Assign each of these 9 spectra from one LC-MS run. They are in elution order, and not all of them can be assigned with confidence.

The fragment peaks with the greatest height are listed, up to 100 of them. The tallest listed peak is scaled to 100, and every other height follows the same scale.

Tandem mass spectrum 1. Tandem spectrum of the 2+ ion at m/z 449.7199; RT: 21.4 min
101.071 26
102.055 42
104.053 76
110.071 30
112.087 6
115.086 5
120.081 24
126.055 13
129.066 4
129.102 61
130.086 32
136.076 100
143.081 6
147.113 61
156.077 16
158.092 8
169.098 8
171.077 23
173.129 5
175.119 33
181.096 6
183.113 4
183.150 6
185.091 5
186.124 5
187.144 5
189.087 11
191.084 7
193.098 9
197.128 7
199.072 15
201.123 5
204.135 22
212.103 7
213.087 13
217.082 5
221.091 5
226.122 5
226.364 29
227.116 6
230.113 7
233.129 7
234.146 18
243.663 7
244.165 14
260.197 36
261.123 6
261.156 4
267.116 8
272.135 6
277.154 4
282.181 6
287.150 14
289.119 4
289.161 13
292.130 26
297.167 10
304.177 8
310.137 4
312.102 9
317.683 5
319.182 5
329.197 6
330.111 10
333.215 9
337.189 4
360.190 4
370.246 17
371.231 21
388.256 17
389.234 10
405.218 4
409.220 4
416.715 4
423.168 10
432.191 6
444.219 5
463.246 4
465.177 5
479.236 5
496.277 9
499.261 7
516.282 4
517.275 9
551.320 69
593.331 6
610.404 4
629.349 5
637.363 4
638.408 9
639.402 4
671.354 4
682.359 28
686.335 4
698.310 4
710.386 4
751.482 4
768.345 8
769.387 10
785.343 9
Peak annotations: 147.113 y1 +K, 260.197 y2 +I, 388.256 y3 +Q, 551.320 y4 +Y, 682.359 y5 +M, 769.387 y6 +S, 217.082 b2 +ES, 129.102 y1-H2O, 130.086 y1-NH3, 370.246 y3-H2O, 371.231 y3-NH3, 199.072 b2-H2O, 330.111 b3-H2O, 102.055 a1, 189.087 a2, 292.130 internal YQ, 423.168 internal MYQ, 101.071 immonium Q, 104.053 immonium M, 136.076 immonium Y
Assignment: ESMYQIK (prob. 99%)
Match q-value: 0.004

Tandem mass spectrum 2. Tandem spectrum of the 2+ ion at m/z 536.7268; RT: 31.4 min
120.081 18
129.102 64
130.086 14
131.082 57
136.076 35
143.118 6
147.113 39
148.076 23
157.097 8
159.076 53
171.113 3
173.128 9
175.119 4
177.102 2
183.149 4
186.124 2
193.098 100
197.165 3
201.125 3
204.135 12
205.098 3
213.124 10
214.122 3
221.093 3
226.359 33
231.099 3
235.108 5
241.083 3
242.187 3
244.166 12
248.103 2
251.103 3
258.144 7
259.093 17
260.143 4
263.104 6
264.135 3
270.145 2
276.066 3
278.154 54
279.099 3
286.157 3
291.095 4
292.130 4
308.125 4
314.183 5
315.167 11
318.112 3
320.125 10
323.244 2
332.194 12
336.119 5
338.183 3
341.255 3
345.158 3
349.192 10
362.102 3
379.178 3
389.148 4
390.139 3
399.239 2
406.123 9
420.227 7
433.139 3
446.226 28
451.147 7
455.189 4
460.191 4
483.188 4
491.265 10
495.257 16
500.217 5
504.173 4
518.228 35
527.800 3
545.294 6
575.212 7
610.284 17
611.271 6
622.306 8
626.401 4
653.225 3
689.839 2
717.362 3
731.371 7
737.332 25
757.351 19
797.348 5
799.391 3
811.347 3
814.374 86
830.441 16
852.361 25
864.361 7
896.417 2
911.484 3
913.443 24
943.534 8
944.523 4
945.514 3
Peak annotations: 147.113 y1 +K, 278.154 y2 +M, 349.192 y3 +A, 420.227 y4 +A, 491.265 y5 +A, 622.306 y6 +M, 737.332 y7 +D, 852.361 y8 +D, 221.093 b1 +(+57.02)-Y, 336.119 b2 +D, 451.147 b3 +D, 653.225 b5 +MA, 129.102 y1-H2O, 130.086 y1-NH3, 260.143 y2-H2O, 318.112 b2-H2O, 433.139 b3-H2O, 193.098 a1, 308.125 a2, 345.158 internal MAAA, 362.102 internal DDM, 389.148 internal DMAA, 136.076 immonium Y
Assignment: (+57.02)-YDDMAAAMK (prob. 85%) / other (prob. 15%)
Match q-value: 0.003

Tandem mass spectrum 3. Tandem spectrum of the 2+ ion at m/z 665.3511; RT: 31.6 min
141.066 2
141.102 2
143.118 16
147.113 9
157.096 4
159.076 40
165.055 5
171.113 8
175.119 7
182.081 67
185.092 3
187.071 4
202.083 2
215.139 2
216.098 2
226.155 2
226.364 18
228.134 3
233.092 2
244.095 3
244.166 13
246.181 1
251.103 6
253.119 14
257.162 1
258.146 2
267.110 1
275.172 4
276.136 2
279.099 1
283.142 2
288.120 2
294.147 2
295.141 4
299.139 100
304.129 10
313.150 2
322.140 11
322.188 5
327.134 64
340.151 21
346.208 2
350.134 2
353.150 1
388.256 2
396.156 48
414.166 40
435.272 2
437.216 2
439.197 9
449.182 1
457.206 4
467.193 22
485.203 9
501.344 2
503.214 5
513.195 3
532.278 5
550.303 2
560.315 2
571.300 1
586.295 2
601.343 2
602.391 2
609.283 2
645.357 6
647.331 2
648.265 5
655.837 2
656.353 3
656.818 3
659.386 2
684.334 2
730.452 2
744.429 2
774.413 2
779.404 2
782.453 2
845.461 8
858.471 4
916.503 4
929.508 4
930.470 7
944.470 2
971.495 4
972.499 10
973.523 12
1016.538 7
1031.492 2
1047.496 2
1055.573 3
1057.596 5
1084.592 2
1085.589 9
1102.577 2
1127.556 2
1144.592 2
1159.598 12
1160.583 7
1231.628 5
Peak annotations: 147.113 y1 +K, 275.172 y2 +Q, 388.256 y3 +L, 501.344 y4 +L, 602.391 y5 +T, 730.452 y6 +Q, 845.461 y7 +D, 916.503 y8 +A, 973.523 y9 +G, 1102.577 y10 +E, 1159.598 y11 +G, 171.113 b2 +AV, 228.134 b3 +G, 257.162 y2-H2O, 258.146 y2-NH3, 571.300 y11-H2O 2+, 143.118 a2, 656.353 prec-H2O 2+
Assignment: AVGEGADQTLLQK (prob. 90%)
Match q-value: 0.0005

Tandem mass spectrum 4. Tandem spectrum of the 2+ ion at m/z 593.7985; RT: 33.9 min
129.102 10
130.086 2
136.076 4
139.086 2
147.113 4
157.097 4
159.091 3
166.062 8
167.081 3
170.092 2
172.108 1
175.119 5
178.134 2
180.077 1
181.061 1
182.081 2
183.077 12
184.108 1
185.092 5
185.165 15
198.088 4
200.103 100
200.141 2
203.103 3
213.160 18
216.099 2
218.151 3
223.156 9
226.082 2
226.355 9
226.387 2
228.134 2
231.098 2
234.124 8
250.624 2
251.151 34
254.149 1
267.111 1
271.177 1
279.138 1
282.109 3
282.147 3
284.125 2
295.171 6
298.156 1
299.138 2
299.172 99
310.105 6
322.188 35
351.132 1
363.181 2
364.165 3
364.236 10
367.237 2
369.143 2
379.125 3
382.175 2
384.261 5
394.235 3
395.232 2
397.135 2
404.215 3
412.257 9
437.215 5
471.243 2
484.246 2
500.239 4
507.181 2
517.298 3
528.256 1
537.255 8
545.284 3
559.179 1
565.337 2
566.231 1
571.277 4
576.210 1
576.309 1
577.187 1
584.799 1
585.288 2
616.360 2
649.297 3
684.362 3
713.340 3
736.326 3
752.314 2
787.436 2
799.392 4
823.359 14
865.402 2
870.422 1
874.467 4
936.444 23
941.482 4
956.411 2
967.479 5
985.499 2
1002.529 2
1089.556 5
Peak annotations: 175.119 y1 +R, 322.188 y2 +F, 437.215 y3 +N(+0.98), 649.297 y5 +PD, 736.326 y6 +S, 823.359 y7 +S, 936.444 y8 +L, 537.255 y9 2+ +H, 251.151 b2 +LH, 364.236 b3 +L, 865.402 b8, 223.156 a2, 585.288 prec-NH3 2+
Assignment: LHLSSPDN(+0.98)FR (prob. 99%)
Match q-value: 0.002

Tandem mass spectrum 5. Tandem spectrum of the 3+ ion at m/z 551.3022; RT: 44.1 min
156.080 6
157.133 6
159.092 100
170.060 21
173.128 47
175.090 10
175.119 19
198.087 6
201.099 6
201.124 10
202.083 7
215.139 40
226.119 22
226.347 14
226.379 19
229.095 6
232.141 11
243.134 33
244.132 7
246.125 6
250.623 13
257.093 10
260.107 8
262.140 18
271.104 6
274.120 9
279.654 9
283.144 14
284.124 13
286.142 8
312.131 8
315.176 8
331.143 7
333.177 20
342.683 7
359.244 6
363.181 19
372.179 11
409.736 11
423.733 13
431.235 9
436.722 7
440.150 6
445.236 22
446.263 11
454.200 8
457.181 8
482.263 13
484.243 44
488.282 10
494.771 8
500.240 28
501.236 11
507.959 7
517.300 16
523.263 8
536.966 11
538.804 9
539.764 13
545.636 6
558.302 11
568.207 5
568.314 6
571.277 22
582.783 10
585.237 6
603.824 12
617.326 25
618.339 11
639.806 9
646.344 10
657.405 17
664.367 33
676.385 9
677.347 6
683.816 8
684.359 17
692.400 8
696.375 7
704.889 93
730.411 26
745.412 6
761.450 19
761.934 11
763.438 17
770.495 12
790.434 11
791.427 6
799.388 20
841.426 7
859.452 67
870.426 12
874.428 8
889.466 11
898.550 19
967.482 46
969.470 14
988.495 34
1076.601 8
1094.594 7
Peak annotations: 262.140 y2 +DK, 333.177 y3 +A, 446.263 y4 +I, 517.300 y5 +A, 664.367 y6 +F, 763.438 y7 +V, 1094.594 y10 +PPH, 676.385 y12 2+ +TR, 704.889 y13 2+ +G, 507.959 y14 3+ +L, 244.132 b2 +(+43.01)-SL, 558.302 b5 +GTR, 279.654 b5 2+, 889.466 b8 +PPH, 445.236 b8 2+, 494.771 b9 2+ +V, 603.824 b11 2+ +FA, 1076.601 y10-H2O, 538.804 y10-H2O 2+, 696.375 y13-NH3 2+, 226.119 b2-H2O, 283.144 b3-H2O, 436.722 b8-NH3 2+, 315.176 internal GTR
Assignment: (+43.01)-SLGTRPPHVFAIADK (prob. 70%) / other (prob. 30%)

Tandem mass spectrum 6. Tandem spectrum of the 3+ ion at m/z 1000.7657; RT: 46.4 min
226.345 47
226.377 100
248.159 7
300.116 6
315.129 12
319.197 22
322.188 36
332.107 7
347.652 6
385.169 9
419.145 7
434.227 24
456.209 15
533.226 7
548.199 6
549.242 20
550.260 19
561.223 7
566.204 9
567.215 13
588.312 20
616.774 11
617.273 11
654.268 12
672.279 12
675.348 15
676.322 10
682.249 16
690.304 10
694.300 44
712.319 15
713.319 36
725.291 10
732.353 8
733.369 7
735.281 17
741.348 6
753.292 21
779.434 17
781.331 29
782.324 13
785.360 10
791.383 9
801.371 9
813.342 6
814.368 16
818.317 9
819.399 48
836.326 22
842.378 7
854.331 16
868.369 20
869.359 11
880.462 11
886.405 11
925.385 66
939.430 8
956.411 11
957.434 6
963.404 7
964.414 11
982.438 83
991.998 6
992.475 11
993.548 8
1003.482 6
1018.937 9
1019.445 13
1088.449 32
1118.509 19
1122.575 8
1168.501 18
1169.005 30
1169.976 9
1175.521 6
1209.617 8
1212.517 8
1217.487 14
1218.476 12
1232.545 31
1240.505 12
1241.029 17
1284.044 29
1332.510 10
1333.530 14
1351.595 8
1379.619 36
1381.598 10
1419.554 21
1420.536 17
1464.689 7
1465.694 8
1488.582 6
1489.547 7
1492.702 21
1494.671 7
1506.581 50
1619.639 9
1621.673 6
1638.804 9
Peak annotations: 322.188 y2 +FR, 694.300 y5 +PC(+57.02)D, 347.652 y5 2+, 781.331 y6 +S, 868.369 y7 +S, 925.385 y8 +G, 1088.449 y9 +Y, 1217.487 y10 +E, 1332.510 y11 +D, 1419.554 y12 +S, 1506.581 y13 +S, 1619.639 y14 +I, 588.312 b6, 675.348 b7 +S, 732.353 b8 +G, 819.399 b9 +S, 1003.482 b11 +PS, 1118.509 b12 +D, 1175.521 b13 +G, 1232.545 b14 +G, 616.774 b14 2+, 1379.619 b15 +F, 690.304 b15 2+, 1492.702 b16 +I, 1488.582 y13-H2O, 1489.547 y13-NH3, 801.371 b9-H2O, 300.116 internal PSD, 332.107 internal SDE, 617.273 b14 2+ M+1
Assignment: RSSASVSGSPSDGGFISSDEYGSSPC(+57.02)DFR isolated at M+2 (prob. 99%)
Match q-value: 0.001

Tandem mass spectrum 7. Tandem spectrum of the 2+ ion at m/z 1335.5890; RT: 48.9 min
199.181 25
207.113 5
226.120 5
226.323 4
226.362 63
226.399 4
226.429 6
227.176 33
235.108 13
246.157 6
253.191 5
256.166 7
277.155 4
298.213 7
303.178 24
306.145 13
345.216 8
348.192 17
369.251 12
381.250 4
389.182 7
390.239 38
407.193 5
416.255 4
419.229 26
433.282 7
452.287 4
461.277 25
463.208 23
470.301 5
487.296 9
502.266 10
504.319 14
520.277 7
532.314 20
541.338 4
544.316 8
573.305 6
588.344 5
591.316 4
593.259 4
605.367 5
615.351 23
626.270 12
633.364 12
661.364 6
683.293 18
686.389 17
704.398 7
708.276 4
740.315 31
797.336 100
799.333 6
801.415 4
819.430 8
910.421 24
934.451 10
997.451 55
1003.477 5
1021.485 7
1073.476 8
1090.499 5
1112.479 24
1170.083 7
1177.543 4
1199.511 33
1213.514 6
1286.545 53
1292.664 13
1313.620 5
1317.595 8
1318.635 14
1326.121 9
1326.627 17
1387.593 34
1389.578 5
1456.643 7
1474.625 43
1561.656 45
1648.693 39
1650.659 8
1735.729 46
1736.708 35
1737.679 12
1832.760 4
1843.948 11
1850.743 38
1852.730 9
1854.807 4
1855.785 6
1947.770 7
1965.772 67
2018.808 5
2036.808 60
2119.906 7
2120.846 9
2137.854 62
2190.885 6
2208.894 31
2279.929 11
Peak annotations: 246.157 y2 +AR, 303.178 y3 +G, 463.208 y4 +C(+57.02), 626.270 y5 +Y, 683.293 y6 +G, 740.315 y7 +G, 797.336 y8 +G, 910.421 y9 +L, 997.451 y10 +S, 1112.479 y11 +D, 1199.511 y12 +S, 1286.545 y13 +S, 1387.593 y14 +T, 1474.625 y15 +S, 1561.656 y16 +S, 1648.693 y17 +S, 1735.729 y18 +S, 1850.743 y19 +D, 1965.772 y20 +D, 2036.808 y21 +A, 2137.854 y22 +T, 2208.894 y23 +A, 2279.929 y24 +A, 227.176 b2 +LL, 390.239 b3 +Y, 461.277 b4 +A, 532.314 b5 +A, 633.364 b6 +T, 704.398 b7 +A, 819.430 b8 +D, 934.451 b9 +D, 1021.485 b10 +S, 1947.770 y20-H2O, 2018.808 y21-H2O, 2120.846 y22-NH3, 2190.885 y23-H2O, 615.351 b6-H2O, 686.389 b7-H2O, 801.415 b8-H2O, 1003.477 b10-H2O, 1090.499 b11-H2O, 1177.543 b12-H2O, 199.181 a2, 433.282 a4, 504.319 a5, 605.367 a6, 207.113 internal YA-CO, 235.108 internal YA, 277.155 internal LY, 306.145 internal YAA, 348.192 internal LYA, 407.193 internal YAAT, 419.229 internal LYAA
Assignment: LLYAATADDSSSSTSSDSLGGGYC(+57.02)GAR isolated at M+1 (prob. 99%)
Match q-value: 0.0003

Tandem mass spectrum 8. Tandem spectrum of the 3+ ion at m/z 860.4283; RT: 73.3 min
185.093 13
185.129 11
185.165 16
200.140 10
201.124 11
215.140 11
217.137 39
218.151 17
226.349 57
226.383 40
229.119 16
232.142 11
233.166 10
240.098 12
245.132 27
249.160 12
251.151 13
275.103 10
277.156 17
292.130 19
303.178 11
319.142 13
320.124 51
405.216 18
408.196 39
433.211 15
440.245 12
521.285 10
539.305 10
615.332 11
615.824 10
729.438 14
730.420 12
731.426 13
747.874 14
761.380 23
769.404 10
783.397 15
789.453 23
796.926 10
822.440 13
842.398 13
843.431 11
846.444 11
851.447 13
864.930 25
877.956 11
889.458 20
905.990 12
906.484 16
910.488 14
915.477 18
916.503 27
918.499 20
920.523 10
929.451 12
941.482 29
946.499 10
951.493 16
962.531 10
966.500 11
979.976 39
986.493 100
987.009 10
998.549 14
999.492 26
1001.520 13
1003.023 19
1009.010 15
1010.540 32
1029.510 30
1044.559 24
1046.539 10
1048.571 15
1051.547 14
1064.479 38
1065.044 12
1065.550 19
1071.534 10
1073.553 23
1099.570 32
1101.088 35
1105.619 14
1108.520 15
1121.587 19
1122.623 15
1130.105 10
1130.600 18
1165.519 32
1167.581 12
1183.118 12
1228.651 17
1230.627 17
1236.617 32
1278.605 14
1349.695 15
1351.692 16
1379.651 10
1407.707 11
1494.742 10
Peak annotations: 232.142 y2 +GR, 539.305 y5 +VAH, 789.453 y7 +HL, 1051.547 y9 +FD, 1407.707 y13, 1494.742 y14 +S, 747.874 y14 2+, 783.397 y15 2+ +A, 864.930 y16 2+ +Y, 929.451 y17 2+ +E, 979.976 y18 2+ +T, 1029.510 y19 2+ +V, 1167.581 y21 2+ +YL, 245.132 b2 +MI, 408.196 b3 +Y, 521.285 b4 +L, 217.137 a2
Assignment: MIYLVTEYASGGEIFDHLVAHGR isolated at M+1 (prob. 99%)
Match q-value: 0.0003

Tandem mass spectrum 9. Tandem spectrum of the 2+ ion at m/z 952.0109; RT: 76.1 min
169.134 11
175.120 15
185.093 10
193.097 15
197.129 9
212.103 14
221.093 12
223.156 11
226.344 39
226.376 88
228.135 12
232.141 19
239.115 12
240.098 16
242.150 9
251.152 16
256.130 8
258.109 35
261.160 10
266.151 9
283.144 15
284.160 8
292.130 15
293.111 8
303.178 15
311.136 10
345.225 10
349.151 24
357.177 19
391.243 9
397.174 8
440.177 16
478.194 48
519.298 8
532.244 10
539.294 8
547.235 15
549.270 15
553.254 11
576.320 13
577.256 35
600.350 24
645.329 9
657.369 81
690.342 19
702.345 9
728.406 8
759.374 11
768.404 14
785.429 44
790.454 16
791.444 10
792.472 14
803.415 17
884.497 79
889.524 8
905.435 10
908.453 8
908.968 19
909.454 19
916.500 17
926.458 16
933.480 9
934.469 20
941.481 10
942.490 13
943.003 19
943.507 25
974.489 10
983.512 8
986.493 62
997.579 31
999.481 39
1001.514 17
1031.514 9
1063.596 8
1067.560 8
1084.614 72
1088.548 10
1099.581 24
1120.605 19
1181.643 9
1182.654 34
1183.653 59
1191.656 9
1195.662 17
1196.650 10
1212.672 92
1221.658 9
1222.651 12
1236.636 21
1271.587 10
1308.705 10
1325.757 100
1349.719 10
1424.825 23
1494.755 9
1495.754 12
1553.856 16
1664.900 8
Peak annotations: 175.120 y1 +R, 232.141 y2 +G, 345.225 y3 +L, 600.350 y6 +PGT, 657.369 y7 +G, 785.429 y8 +Q, 884.497 y9 +V, 997.579 y10 +I, 1084.614 y11 +S, 1212.672 y12 +Q, 1325.757 y13 +I, 1424.825 y14 +V, 1553.856 y15 +E, 221.093 b2 +GY, 349.151 b3 +Q, 478.194 b4 +E, 690.342 b6 +VI, 905.435 b8 +QS, 768.404 y8-NH3, 1664.900 y16-NH3, 1099.581 b10-H2O, 193.097 a2, 943.003 prec-NH3 2+, 212.103 internal GPG, 228.135 internal VQ, 240.098 internal QE-H2O, 242.150 internal IQ, 256.130 internal PGT, 258.109 internal QE, 292.130 internal YQ, 357.177 internal QEV, 943.507 prec-NH3 2+ M+1
Assignment: GYQEVIQSIVQGPGTLGR isolated at M+1 (prob. 99%)
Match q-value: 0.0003

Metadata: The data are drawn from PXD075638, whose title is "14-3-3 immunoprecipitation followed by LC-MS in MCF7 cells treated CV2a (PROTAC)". Source organism: Homo sapiens. Pan-14-3-3 antibody immunoprecipitation from 1 mg lysate on protein A/G magnetic beads, on-bead trypsin digestion, C18 desalting; nanoLC C18 50 cm, 68 min gradient, Orbitrap Exploris 480, DDA HCD positive mode. Conditions of this sample: strain: MCF7; material: cells; extract: pan-14-3-3 immunoprecipitation. Proteins were cut into peptides with trypsin. The mass spectrometer used was Orbitrap Exploris 480, with HCD as the fragmentation method.